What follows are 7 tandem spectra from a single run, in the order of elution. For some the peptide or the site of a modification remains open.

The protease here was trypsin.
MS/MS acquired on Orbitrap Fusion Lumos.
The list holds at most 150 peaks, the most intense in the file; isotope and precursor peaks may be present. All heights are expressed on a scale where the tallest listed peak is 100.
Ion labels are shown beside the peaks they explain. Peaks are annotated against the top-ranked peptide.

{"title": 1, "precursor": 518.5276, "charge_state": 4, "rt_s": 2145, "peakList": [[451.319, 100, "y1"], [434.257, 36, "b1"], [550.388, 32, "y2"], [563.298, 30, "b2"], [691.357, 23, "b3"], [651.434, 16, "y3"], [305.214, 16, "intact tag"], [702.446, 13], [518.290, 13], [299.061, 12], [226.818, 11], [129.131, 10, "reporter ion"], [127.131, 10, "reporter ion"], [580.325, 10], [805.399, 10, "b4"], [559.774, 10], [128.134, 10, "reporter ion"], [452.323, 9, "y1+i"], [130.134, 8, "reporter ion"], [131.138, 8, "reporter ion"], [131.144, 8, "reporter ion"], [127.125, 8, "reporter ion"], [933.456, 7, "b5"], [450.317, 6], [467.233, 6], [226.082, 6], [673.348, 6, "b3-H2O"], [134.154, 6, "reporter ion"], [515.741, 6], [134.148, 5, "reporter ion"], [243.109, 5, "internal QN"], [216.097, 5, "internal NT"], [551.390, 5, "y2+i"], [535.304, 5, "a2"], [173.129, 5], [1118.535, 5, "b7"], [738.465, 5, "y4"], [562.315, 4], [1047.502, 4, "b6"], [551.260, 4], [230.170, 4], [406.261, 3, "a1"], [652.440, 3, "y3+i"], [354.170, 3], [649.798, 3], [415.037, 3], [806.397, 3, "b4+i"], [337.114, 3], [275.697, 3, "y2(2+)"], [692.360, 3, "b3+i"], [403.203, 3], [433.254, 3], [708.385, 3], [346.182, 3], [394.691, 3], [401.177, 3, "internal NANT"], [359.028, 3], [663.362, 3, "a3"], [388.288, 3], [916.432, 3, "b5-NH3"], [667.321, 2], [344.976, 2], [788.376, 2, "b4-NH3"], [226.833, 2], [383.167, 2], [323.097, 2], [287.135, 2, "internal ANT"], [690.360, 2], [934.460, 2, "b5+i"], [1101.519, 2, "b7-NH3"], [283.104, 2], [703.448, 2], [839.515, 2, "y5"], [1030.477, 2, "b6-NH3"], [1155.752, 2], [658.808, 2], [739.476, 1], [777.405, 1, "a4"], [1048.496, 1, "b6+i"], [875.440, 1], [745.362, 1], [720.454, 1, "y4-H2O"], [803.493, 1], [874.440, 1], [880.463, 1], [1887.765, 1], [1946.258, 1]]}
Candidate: (tmtpro)-EEQNQNANTSTVK(tmtpro)
Conf.: 0.99
PTMs: a TMTpro tag on the N-terminus and a TMTpro tag on K13 | Calculated monoisotopic mass: 2070.0839 Da

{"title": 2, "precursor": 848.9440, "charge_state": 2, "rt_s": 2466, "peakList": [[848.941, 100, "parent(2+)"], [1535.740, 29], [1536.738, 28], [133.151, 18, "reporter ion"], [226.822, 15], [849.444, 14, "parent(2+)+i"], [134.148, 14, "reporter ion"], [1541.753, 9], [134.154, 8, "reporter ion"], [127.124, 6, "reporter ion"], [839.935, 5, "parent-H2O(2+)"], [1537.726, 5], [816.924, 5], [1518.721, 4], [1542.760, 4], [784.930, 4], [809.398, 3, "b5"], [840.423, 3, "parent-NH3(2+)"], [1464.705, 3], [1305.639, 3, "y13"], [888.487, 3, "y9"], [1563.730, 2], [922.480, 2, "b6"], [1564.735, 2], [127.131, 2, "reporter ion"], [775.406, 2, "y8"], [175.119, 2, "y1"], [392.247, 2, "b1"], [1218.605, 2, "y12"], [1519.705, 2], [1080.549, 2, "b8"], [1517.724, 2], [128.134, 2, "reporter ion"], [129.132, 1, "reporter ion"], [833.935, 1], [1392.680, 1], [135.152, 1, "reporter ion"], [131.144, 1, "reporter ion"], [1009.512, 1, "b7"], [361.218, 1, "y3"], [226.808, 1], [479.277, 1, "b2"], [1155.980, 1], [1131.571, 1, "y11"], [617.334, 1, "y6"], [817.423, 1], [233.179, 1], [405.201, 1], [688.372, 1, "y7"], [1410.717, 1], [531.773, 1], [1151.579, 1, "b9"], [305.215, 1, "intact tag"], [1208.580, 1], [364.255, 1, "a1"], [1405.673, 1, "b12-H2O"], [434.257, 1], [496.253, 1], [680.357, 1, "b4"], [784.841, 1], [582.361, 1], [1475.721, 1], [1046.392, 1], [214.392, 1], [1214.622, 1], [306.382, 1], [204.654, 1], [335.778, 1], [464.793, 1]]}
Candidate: (tmtpro)-SSSNELSAAGQSVR
Conf.: 0.99
PTMs: a TMTpro tag on the N-terminus | Calculated monoisotopic mass: 1695.8712 Da

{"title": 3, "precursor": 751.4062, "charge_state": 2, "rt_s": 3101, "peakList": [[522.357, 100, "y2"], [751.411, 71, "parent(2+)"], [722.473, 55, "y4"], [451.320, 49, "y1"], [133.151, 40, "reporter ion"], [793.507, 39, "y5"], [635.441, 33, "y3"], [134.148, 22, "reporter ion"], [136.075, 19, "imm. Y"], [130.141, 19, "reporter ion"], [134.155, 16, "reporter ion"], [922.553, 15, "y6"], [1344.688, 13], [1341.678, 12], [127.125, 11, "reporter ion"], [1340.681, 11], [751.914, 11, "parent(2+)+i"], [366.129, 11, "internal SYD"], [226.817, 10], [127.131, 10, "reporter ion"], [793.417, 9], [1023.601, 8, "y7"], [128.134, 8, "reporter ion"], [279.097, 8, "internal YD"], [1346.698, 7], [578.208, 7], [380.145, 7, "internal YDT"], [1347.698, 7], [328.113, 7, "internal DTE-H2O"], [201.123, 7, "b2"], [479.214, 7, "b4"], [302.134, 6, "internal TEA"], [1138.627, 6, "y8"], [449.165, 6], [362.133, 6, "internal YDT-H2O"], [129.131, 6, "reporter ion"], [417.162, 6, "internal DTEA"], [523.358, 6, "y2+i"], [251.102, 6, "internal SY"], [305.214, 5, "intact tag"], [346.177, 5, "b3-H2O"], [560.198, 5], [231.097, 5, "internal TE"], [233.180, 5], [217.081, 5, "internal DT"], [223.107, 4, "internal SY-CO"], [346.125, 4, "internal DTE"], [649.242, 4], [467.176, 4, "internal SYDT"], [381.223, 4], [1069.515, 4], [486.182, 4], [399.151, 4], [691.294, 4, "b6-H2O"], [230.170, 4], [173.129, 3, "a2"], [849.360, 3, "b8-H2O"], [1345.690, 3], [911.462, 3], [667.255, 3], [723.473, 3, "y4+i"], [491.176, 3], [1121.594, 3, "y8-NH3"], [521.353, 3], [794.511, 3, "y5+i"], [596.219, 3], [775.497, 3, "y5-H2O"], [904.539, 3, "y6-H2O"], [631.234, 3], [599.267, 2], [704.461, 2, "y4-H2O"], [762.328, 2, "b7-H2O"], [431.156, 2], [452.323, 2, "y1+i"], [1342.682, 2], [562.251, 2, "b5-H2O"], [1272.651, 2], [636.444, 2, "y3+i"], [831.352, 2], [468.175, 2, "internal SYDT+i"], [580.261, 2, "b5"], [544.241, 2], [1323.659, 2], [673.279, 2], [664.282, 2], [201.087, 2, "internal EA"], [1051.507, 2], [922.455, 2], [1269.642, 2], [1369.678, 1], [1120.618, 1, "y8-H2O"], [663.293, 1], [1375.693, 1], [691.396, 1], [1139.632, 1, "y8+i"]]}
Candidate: LSYDTEASIAK(tmtpro)
Conf.: 0.99
PTMs: a TMTpro tag on K11 | Calculated monoisotopic mass: 1500.7996 Da

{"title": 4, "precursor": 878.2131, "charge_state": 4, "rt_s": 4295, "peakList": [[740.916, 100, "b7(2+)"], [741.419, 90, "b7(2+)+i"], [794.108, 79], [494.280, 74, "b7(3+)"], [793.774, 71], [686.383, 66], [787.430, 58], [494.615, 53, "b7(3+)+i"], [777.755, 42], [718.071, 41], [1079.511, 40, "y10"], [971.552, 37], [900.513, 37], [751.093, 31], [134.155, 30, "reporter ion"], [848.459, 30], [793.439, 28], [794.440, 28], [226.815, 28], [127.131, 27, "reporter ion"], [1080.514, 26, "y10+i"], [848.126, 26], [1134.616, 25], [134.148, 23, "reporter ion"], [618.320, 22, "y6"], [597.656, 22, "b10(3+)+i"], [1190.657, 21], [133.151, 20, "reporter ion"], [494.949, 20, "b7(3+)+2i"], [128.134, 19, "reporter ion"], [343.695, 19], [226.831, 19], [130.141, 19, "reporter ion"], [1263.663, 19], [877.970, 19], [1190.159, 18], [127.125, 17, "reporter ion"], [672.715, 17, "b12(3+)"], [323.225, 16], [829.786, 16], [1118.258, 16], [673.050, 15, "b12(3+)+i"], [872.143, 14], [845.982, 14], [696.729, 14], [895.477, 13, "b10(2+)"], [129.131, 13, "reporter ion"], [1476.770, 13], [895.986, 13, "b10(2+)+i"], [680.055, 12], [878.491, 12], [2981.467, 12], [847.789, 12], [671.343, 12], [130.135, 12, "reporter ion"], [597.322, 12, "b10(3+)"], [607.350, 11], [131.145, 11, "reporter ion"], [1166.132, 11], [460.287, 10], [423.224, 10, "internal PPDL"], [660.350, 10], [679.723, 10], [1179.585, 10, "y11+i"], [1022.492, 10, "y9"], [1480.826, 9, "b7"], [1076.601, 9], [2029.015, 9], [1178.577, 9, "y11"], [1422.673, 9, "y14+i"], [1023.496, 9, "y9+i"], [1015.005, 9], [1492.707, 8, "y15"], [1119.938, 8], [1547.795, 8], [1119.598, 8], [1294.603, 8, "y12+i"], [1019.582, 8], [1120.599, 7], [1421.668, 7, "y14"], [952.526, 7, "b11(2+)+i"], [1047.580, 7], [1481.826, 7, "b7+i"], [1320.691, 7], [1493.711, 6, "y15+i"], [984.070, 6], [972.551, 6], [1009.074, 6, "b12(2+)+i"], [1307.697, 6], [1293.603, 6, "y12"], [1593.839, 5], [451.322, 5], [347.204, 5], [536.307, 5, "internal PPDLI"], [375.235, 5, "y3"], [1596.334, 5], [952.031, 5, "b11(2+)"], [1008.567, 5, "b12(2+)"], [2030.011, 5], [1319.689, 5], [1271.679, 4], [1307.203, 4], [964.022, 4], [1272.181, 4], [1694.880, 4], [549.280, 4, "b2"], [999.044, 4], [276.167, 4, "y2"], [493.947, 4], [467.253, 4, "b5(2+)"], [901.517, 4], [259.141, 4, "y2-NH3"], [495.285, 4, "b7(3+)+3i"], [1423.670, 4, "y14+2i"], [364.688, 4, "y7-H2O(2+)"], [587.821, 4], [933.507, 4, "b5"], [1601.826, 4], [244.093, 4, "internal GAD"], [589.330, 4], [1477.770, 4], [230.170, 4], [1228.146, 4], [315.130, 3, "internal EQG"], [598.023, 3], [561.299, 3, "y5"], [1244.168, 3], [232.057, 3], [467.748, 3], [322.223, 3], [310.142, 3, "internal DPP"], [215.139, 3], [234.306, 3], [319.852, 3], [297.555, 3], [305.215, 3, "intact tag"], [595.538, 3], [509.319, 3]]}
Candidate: (tmtpro)-EDRLDK(tmtpro)DPPDLIAGADVGFEQGGEVTR with an M+2 precursor
Conf.: 0.99
PTMs: a TMTpro tag on the N-terminus and a TMTpro tag on K6 | Calculated monoisotopic mass: 3506.8138 Da

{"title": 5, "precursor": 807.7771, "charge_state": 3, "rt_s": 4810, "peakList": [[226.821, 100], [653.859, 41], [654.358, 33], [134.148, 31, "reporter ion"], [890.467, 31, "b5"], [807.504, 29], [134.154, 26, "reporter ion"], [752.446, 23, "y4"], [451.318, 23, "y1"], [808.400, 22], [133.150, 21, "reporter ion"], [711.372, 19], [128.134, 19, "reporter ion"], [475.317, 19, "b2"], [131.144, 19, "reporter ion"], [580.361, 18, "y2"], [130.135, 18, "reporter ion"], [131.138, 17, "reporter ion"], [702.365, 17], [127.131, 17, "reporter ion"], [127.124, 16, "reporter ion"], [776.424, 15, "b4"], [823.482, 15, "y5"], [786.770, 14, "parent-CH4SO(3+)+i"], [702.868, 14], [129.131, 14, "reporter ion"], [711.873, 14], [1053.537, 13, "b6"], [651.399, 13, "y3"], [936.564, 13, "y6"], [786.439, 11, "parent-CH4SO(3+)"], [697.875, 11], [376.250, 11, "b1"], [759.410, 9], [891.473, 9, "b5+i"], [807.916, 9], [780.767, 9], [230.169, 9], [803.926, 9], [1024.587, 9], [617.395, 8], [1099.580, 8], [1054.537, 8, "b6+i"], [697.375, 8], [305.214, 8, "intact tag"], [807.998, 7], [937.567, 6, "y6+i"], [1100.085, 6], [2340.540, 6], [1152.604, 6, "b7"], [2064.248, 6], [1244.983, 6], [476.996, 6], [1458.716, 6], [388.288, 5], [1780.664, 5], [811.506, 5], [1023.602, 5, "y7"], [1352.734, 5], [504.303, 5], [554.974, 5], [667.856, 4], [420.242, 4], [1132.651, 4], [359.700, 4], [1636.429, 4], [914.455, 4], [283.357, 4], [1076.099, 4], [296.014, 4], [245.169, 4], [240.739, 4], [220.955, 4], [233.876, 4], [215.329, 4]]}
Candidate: (tmtpro)-AVWDNYVM(ox)VSLATAEK(tmtpro)
Conf.: 0.90
PTMs: a TMTpro tag on the N-terminus, oxidation on M8 and a TMTpro tag on K16 | Calculated monoisotopic mass: 2420.2907 Da

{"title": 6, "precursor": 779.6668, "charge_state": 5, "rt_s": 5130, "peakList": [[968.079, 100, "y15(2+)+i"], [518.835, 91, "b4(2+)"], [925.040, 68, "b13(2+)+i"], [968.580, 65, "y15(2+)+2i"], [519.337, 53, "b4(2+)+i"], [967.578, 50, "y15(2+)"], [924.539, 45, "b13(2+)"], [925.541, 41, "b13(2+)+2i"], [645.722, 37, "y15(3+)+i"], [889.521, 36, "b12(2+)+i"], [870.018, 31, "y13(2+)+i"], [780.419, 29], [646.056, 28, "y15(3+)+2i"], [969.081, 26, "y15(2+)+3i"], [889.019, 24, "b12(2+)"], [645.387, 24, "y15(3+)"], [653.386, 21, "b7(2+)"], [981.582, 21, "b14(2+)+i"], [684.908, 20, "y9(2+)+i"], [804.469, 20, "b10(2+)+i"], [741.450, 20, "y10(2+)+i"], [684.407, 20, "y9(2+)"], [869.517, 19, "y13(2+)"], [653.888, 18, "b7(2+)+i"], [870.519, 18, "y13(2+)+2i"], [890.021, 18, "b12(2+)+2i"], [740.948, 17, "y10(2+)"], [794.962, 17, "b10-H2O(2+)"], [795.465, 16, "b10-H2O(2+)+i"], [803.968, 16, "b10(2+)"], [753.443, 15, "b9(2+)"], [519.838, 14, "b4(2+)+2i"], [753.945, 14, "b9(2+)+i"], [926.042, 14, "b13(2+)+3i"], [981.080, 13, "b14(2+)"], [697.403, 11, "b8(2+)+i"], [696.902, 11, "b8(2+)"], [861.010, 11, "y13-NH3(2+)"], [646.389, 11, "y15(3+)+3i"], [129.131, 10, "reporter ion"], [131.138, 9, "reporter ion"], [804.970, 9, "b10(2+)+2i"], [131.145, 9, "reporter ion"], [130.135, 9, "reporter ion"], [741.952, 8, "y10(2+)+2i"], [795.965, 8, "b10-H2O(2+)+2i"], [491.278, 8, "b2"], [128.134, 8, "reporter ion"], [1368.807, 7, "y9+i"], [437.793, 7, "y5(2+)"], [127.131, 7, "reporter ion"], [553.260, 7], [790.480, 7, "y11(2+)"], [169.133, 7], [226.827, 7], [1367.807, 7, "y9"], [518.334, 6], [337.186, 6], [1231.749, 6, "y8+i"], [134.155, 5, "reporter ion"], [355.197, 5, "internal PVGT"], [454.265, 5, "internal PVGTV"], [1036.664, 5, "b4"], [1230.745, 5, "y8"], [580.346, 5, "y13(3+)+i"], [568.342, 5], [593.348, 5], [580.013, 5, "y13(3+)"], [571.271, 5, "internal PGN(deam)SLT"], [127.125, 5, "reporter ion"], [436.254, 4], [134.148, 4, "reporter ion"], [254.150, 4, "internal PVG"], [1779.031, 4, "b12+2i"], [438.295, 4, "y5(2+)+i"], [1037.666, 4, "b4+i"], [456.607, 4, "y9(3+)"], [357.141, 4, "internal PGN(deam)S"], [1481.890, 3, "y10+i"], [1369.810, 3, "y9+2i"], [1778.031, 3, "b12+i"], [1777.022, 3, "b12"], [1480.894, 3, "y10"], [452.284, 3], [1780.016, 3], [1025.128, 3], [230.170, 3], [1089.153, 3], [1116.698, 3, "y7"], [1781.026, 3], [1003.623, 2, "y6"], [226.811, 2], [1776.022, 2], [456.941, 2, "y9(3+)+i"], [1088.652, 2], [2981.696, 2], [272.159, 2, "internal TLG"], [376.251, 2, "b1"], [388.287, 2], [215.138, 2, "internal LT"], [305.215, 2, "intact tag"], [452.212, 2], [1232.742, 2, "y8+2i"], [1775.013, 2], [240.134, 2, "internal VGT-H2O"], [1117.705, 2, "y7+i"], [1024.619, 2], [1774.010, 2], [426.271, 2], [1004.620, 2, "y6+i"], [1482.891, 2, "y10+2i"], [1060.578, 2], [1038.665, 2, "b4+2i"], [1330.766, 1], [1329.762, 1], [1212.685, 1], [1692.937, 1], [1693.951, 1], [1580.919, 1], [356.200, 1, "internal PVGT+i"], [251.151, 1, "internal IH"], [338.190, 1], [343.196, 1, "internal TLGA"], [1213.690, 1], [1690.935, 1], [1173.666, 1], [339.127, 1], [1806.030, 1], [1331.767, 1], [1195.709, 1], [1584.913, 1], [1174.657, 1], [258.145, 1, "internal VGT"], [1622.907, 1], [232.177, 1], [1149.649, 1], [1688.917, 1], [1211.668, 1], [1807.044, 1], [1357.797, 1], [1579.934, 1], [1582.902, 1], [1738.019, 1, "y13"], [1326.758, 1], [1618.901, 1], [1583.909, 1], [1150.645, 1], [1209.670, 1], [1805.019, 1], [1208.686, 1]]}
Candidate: (tmtpro)-ADIK(tmtpro)PGN(deam)SLTLGAIPVGTVIHNIELRPGK(tmtpro)
Conf.: 0.95
PTMs: a TMTpro tag on the N-terminus, a TMTpro tag on K4, deamidation on N7 and a TMTpro tag on K29 | Calculated monoisotopic mass: 3893.2924 Da

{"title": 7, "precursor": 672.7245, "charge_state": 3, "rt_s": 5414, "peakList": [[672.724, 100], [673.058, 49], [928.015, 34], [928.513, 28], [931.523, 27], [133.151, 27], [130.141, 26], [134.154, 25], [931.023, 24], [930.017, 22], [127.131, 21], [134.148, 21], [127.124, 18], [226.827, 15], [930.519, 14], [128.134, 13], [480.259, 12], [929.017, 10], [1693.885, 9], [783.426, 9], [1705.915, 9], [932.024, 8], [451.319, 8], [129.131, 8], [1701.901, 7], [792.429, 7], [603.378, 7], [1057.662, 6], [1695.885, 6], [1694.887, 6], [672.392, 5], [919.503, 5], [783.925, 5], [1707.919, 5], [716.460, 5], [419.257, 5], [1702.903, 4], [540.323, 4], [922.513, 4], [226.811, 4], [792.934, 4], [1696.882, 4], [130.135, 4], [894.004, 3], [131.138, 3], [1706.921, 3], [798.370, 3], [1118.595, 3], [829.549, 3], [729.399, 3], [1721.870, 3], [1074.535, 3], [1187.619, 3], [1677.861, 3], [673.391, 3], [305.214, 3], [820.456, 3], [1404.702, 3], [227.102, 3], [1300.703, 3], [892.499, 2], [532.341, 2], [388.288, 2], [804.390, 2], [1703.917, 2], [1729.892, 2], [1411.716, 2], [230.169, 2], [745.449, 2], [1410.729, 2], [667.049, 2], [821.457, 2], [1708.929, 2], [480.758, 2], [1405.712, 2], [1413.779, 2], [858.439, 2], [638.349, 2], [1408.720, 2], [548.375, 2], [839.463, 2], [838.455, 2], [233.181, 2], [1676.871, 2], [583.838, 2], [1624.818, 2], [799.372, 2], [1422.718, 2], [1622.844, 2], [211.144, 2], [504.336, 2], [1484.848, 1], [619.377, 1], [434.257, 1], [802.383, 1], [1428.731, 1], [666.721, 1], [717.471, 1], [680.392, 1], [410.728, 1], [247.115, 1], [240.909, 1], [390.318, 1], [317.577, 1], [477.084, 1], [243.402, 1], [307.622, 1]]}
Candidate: none found